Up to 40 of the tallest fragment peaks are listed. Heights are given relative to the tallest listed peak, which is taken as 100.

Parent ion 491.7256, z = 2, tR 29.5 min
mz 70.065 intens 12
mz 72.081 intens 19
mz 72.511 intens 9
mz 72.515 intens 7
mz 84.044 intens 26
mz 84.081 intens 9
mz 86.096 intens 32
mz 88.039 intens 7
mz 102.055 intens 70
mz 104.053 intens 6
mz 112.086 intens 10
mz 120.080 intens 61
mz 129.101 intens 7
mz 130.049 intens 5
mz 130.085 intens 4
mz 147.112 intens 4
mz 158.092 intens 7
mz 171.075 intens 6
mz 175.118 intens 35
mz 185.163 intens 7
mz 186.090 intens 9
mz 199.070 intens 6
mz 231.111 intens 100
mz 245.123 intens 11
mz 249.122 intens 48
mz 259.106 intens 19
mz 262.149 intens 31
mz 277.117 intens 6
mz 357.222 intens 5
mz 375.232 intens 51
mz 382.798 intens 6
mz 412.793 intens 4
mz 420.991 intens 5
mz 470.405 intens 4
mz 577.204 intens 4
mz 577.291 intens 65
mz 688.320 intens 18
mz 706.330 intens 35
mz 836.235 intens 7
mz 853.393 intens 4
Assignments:
175.12 → y1+
262.15 → y2+
375.23 → y3+
577.29 → y5+
706.33 → y6+
853.39 → y7+
277.12 → b2+
158.09 → y1-NH3+
245.12 → y2-NH3+
357.22 → y3-H2O+
688.32 → y6-H2O+
259.11 → b2-H2O+
102.06 → a1+
249.12 → a2+
84.04 → imm(E-H2O)
86.10 → imm(L/I)
88.04 → imm(D)
112.09 → imm(R-NH3)
120.08 → imm(F)
Assignment: EFESDLSR, probability 0.99
Mass error: -3.8 ppm; Explained intensity: 69%; Backbone bonds with an ion: 6 of 7; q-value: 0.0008; Taxon: Nitrospira moscoviensis; Observed mass: 981.437 Da; Stretches of unproven order: S4-D5

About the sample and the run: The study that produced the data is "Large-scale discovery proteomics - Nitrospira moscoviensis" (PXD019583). The origin of the sample is Nitrospira moscoviensis. The sample: run type: fraction series; strain: M-1; genome: NZ_CP011801.1; material: cells; medium: NOB mineral salts medium with nitrite; setting: membrane bioreactor, steady state; extract: soluble protein fraction, high pH reversed-phase fractionated; fraction: high pH fraction 1. The protein sample was treated with trypsin for digestion. Acquired on Q Exactive.